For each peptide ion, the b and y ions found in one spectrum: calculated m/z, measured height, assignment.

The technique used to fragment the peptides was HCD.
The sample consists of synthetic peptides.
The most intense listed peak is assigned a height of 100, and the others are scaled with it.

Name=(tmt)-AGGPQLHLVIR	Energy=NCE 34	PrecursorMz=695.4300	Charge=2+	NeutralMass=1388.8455
mz;INTENSITY;ion
175.12;68;y1
288.20;11;y2
301.21;40;b1
358.23;15;b2
387.27;12;y3
415.25;21;b3
445.76;100;b7 2+
488.31;9;y8 2+
500.36;9;y4
502.30;84;b8 2+
512.30;3;b4
545.33;4;y10 2+
551.83;58;b9 2+
608.37;14;b10 2+
637.41;17;y5
640.36;26;b5
750.50;6;y6
753.45;51;b6
890.50;18;b7
975.61;14;y8
1003.59;13;b8
1032.63;12;y9
1089.65;33;y10
1102.66;13;b9
1215.74;16;b10

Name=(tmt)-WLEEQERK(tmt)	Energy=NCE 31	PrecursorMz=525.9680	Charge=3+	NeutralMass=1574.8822
mz;INTENSITY;ion
266.69;37;y2 2+
331.21;6;y3 2+
376.28;48;y1
395.24;76;y4 2+
416.25;26;b1
459.76;100;y5 2+
524.29;8;y6 2+
529.33;39;b2
580.83;36;y7 2+
600.81;15;b7 2+
658.38;91;b3
787.42;60;b4
915.48;11;b5
1044.52;16;b6
1047.56;3;y6
1160.65;4;y7

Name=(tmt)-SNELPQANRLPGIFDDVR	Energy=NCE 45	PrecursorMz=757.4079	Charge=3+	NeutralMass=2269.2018
mz;INTENSITY;ion
175.12;40;y1
274.19;100;y2
317.20;6;b1
389.21;9;y3
431.25;11;b2
504.24;1;y4
560.29;47;b3
620.34;5;b9 2+
651.31;2;y5
673.37;30;b4
753.91;3;b12 2+
764.39;1;y6
770.42;1;b5
799.43;1;y14 2+
821.42;3;y7
898.48;5;b6
918.47;12;y8
941.50;2;b15 2+
969.52;2;b7
999.02;1;b16 2+
1031.55;2;y9
1083.56;2;b8

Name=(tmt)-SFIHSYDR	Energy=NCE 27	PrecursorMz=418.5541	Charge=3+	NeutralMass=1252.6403
mz;INTENSITY;ion
175.12;30;y1
290.15;4;y2
317.20;7;b1
339.15;38;y5 2+
357.71;25;b4 2+
395.70;2;y6 2+
401.23;11;b5 2+
453.21;18;y3
464.27;56;b2
540.24;100;y4
577.35;91;b3
677.30;21;y5

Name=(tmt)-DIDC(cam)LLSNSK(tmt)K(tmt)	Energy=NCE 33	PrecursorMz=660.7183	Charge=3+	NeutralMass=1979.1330
mz;INTENSITY;ion
345.20;87;b1
367.27;7;y2 2+
376.28;60;y1
410.79;23;y3 2+
458.28;23;b2
467.81;17;y4 2+
511.32;40;y5 2+
567.87;27;y6 2+
573.31;100;b3
624.41;17;y7 2+
704.42;73;y8 2+
733.34;37;b4
733.53;7;y2
761.94;23;y9 2+
802.94;13;b10 2+
818.48;33;y10 2+
820.57;10;y3
846.42;30;b5
934.61;10;y4
959.51;17;b6
1021.64;27;y5
1046.54;3;b7
1134.72;7;y6
1160.58;3;b8

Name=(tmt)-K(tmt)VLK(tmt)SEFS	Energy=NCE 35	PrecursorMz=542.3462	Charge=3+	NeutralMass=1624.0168
mz;INTENSITY;ion
106.05;6;y1
253.12;33;y2
294.22;100;b1 2+
343.75;72;b2 2+
400.29;67;b3 2+
578.92;33;b4 2+
587.43;22;b1
686.96;61;b6 2+
826.45;33;y5
939.53;39;y6
1038.60;50;y7

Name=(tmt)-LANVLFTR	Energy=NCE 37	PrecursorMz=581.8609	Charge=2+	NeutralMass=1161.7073
mz;INTENSITY;ion
175.12;74;y1
276.17;9;y2
343.25;31;b1
414.29;16;b2
423.24;9;y3
528.33;56;b3
536.32;11;y4
627.40;100;b4
635.39;7;y5
740.49;79;b5
749.43;16;y6
820.47;56;y7
887.56;28;b6

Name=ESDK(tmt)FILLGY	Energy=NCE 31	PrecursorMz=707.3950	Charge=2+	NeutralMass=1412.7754
mz;INTENSITY;ion
182.08;31;y1
239.10;32;y2
332.11;3;b3
352.19;17;y3
418.72;14;b5 2+
465.27;4;y4
475.26;25;b6 2+
531.81;16;b7 2+
689.37;35;b4
836.44;68;b5
949.52;100;b6
1062.60;89;b7
1175.69;13;b8
1232.71;6;b9

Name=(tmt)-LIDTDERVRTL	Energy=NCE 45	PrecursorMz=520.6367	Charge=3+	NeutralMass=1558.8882
mz;INTENSITY;ion
132.10;14;y1
233.15;11;y2
322.71;19;y5 2+
343.25;100;b1
387.24;75;y6 2+
389.25;17;y3
456.34;42;b2
488.32;32;y4
495.27;17;y8 2+
536.80;6;b7 2+
552.79;7;y9 2+
571.37;96;b3
609.33;6;y10 2+
644.42;3;y5
672.41;9;b4
787.44;40;b5
916.48;4;b6